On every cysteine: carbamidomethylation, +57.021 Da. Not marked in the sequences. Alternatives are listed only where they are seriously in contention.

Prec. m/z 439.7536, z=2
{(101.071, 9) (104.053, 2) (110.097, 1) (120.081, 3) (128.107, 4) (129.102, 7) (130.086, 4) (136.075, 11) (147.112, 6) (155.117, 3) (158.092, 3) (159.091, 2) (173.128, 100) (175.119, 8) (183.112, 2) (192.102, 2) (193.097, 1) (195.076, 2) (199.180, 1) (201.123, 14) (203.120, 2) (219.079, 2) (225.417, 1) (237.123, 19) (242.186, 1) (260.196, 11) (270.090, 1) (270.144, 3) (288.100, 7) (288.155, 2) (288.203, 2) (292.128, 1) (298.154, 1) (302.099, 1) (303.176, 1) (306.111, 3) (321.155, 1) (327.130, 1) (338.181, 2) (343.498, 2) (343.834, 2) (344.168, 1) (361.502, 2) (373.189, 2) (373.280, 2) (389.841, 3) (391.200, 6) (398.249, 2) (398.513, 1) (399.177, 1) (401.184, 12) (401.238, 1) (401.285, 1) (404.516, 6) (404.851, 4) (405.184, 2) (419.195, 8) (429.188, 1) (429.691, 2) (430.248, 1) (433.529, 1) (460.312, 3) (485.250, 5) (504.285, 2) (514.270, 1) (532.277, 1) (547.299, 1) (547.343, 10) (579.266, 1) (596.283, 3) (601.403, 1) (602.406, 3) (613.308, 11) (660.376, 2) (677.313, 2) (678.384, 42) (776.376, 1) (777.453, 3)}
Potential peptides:
- TVMSSIIK, probability 99%
Modifications: none
Chemical formula: C38H71N9O12S
Precursor error: -1.9 ppm
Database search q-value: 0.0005
Precursor neutral mass: 877.493 Da
Order not fixed by the main ion series: none
Peaks accounted for: imm. M 104.053, y1-H2O+ 129.102, y1-NH3+ 130.086, y1+ 147.112, a2+ 173.128, b2-H2O+ 183.112, b2+ 201.123, internal-MS 219.079, y2-H2O+ 242.186, y2+ 260.196, internal-SSI-H2O 270.144, internal-MSS-H2O 288.100, internal-SSI 288.155, internal-MSS 306.111, y3+ 373.280, a4+ 391.200, b4-H2O+ 401.184, internal-SSII 401.238, b4+ 419.195, y4+ 460.312, y5+ 547.343, y6-H2O+ 660.376, y6+ 678.384, y7+ 777.453

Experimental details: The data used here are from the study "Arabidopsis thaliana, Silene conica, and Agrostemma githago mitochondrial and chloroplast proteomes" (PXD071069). The sample: organism: Arabidopsis thaliana; strain: Col-0; material: purified chloroplasts from rosette leaves; time: about 9 weeks after sowing; medium: potting mix, short day (10 h light); extract: PreOmics iST lysis, S-trap tryptic digest. Digestion of the proteins employed trypsin. The measurements used Q Exactive HF as the mass spectrometer and HCD for fragmentation.